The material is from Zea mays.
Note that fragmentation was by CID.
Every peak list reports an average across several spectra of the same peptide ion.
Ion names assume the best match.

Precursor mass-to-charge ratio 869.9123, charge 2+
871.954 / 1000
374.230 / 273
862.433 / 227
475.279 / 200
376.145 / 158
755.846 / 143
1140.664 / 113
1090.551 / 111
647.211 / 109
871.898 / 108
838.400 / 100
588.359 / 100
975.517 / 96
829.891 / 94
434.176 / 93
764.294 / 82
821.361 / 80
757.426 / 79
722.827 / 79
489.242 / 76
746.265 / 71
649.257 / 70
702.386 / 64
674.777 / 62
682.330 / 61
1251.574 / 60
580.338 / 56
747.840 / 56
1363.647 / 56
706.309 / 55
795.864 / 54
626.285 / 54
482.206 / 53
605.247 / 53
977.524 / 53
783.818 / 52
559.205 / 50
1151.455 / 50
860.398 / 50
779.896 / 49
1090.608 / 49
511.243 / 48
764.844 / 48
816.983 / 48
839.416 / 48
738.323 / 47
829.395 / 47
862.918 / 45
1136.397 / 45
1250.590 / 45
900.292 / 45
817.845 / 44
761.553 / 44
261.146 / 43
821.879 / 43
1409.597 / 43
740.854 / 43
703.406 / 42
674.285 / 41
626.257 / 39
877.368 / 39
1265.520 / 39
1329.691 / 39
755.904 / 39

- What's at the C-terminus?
  The residue is lysine (K).

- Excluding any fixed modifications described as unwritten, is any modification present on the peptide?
  Yes; oxidation on M3, carbamidomethylation on C5 and carbamidomethylation on C8.

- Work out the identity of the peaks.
  y2 +NK	261.146
y3 +L	374.230
y4 +T	475.279
y5 +I	588.359
y6 +N	702.386
y7 +C(cam)	862.433
y8 +L	975.517
y9 +D	1090.551
y10 +C(cam)	1250.590
y11 +L	1363.647
y11²⁺	682.330
y12²⁺ +M(ox)	755.846
b3 +VEM(ox)	376.145
b4 +L	489.242
b5 +C(cam)	649.257
b6 +D	764.294
b7 +L	877.368
b9 +C(cam)N	1151.455
b6-H2O	746.265
y10 isotope	1251.574

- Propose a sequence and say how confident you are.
  VEM(ox)LC(cam)DLC(cam)NITLNK [0.99]

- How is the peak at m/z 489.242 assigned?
  The signal at m/z 489.242 corresponds to b4, namely the first 4 residues (VEML), charge 1+.